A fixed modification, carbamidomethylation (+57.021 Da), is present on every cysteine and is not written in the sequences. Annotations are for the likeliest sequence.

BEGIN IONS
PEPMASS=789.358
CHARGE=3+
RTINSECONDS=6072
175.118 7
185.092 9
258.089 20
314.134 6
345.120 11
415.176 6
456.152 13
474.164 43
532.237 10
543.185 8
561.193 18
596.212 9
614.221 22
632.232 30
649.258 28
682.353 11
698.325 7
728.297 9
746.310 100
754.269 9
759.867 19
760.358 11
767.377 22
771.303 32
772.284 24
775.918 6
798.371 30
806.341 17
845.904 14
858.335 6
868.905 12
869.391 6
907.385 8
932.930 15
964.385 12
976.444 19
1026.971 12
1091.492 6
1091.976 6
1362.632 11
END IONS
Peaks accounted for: y1 = 175.118, b2 = 185.092, b3 = 314.134, y14(2+) = 759.867, y7 = 798.371, y16(2+) = 868.905, y18(2+) = 932.930, y19(2+) = 976.444, y20(2+) = 1026.971, y21(2+) = 1091.492
Ranked matches:
1. SPETSGASMPQSTAHVPDGEQPR: 90%
Modified residues: none
Calculated monoisotopic mass: 2365.0605 Da
Explained intensity: 21%
Bond coverage: 8 of 22
Measured neutral mass: 2365.052 Da
Residues whose order the peaks leave open: S1-P2, G6-A7, S8-M9, P10-V16, P17-P22

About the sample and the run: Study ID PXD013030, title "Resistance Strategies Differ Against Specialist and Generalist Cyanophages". Sample conditions: organism: Synechococcus; treatment: cyanophage infection. Proteolytic enzyme: trypsin. Precursors were fragmented using HCD; instrument: Q Exactive.